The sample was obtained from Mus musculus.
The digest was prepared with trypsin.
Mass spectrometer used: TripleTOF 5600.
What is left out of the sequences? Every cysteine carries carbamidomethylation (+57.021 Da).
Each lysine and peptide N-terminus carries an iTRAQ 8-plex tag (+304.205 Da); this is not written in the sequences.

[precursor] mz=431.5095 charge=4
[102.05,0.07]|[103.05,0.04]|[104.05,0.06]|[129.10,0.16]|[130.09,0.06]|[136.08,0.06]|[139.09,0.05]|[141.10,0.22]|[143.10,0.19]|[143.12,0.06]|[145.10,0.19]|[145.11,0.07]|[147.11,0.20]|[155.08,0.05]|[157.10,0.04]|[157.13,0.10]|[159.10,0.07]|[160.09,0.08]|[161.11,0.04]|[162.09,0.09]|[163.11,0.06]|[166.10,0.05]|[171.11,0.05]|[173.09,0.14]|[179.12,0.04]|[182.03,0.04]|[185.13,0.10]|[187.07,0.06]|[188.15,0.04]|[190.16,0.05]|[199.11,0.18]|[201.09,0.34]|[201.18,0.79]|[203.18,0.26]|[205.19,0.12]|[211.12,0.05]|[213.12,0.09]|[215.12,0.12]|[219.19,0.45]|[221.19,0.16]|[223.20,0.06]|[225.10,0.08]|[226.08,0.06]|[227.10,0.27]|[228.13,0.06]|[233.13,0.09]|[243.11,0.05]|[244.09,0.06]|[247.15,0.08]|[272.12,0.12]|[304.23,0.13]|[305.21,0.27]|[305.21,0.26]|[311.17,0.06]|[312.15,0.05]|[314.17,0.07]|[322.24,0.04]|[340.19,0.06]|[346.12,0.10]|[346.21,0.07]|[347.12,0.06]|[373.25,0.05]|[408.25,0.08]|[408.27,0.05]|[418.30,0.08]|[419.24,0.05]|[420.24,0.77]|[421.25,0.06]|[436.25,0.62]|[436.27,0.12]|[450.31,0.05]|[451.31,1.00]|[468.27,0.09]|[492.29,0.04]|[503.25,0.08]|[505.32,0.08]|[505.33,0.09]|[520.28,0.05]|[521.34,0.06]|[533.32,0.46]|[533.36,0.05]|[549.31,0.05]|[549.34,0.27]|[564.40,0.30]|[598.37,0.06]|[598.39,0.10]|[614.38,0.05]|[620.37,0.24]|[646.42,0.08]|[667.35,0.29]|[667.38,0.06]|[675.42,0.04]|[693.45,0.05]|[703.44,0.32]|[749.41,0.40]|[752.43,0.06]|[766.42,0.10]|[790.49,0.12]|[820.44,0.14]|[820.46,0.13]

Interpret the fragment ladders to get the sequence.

Given a precursor m/z of 431.5095 and a charge of 4+, the neutral mass equals 1722.009 Da.

y ions: C-terminus first, starting mass water plus a proton (19.018):
y1 451.31: +432.29 = K(+304.21)
y2 564.40: +113.09 = L/I
y3 693.45: +129.05 = E
y4 790.49: +97.04 = P
Remaining mass between the last y ion and MH+: 932.53 = an open gap

Here is the b series, read from the N-terminus and starting from a proton (1.007):
b1 436.25: +435.24 = M with the terminal +304.21
b2 549.34: +113.09 = L/I
b3 620.37: +71.03 = A
b4 749.41: +129.04 = E
b5 820.46: +71.05 = A

Across the two ladders, b 820.46 to the complement of y 790.49: 113.07 = L/I

The matched peptide reads MIAEAIPELK and has a calculated mass of 1722.021 Da. Note that the steps do not separate L from I.

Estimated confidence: near certain, 99%
What each peak is:
451.31: y1
436.25: b1
749.41: b4
564.40: y2
549.34: b2
305.21: intact tag
620.37: b3
820.46: b5
272.12: int. AEA
790.49: y4
102.05: imm(E)
314.17: int. IAE
104.05: imm(M)
521.34: a2
693.45: y3
675.42: y3-H2O